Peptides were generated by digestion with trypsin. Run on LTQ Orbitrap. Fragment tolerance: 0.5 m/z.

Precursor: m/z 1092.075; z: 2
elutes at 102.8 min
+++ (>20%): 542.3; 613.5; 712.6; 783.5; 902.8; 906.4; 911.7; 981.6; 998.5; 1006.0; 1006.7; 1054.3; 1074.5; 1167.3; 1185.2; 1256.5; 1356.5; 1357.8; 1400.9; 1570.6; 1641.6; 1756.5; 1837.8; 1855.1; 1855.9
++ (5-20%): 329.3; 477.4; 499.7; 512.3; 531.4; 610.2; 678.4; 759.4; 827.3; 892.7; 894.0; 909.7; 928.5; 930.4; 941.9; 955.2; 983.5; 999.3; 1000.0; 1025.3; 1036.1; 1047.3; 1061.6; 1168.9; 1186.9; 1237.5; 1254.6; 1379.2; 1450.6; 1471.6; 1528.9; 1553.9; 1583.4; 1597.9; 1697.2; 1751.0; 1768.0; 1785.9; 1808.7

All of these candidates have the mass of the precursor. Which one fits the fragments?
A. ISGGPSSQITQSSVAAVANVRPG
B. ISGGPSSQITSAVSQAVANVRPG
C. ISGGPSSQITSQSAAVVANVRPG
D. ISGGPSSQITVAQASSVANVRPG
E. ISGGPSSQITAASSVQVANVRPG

B. In terms of matched b and y ions, the counts are 18 for A, 22 for B, 17 for C, 16 for D and 17 for E.

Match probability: 99%
Explained peaks:
329.3: y(3)
542.3: y(5)
613.5: y(6)
712.6: y(7)
783.5: y(8)
911.7: y(9)
998.5: y(10)
1356.5: y(14)
1597.9: y(16)
827.3: b(9)
928.5: b(10)
1400.9: b(15)
1471.6: b(16)
1570.6: b(17)
1641.6: b(18)
1855.1: b(20)
1006.0: b(21)++
1254.6: b(14)-H2O
1553.9: b(17)-NH3
999.3: y(10) iso1